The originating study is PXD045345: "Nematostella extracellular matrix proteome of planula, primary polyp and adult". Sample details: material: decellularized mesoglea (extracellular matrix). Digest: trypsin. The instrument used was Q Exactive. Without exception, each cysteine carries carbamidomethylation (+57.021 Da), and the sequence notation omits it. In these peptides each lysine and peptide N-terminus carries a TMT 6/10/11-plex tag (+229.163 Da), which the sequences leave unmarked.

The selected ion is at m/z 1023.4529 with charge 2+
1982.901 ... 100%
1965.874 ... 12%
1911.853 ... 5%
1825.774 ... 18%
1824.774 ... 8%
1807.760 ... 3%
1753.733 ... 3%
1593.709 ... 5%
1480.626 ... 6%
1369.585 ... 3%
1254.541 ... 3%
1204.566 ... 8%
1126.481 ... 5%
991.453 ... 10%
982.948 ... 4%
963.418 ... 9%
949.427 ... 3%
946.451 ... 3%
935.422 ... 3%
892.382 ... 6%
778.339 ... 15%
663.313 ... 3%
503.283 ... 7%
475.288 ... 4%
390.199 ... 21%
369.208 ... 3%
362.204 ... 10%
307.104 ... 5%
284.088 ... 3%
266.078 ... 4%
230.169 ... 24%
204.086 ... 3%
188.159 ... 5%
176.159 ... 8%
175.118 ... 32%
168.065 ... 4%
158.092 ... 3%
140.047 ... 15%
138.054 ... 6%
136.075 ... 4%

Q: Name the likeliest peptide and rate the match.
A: CICDNAYQNM[Oxidation]LQDR
Probability correct: 0.99

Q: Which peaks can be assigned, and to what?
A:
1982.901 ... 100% unknown
1965.874 ... 12% unknown
1911.853 ... 5% unknown
1825.774 ... 18% unknown
1824.774 ... 8% unknown
1807.760 ... 3% unknown
1753.733 ... 3% unknown
1593.709 ... 5% unknown
1480.626 ... 6% unknown
1369.585 ... 3% unknown
1254.541 ... 3% b8
1204.566 ... 8% y10-CH4SO
1126.481 ... 5% b7
991.453 ... 10% precursor-CH4SO++
982.948 ... 4% unknown
963.418 ... 9% b6
949.427 ... 3% unknown
946.451 ... 3% unknown
935.422 ... 3% a6
892.382 ... 6% b5
778.339 ... 15% b4
663.313 ... 3% b3
503.283 ... 7% b2
475.288 ... 4% a2
390.199 ... 21% b1
369.208 ... 3% unknown
362.204 ... 10% a1
307.104 ... 5% unknown
284.088 ... 3% unknown
266.078 ... 4% unknown
230.169 ... 24% tag ion
204.086 ... 3% unknown
188.159 ... 5% unknown
176.159 ... 8% unknown
175.118 ... 32% y1
168.065 ... 4% unknown
158.092 ... 3% y1-NH3
140.047 ... 15% unknown
138.054 ... 6% unknown
136.075 ... 4% immonium Y

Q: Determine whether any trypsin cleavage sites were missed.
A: The peptide contains none.

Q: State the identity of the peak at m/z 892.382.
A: m/z 892.382 corresponds to b5, i.e. the first 5 residues (CICDN), charge 1+.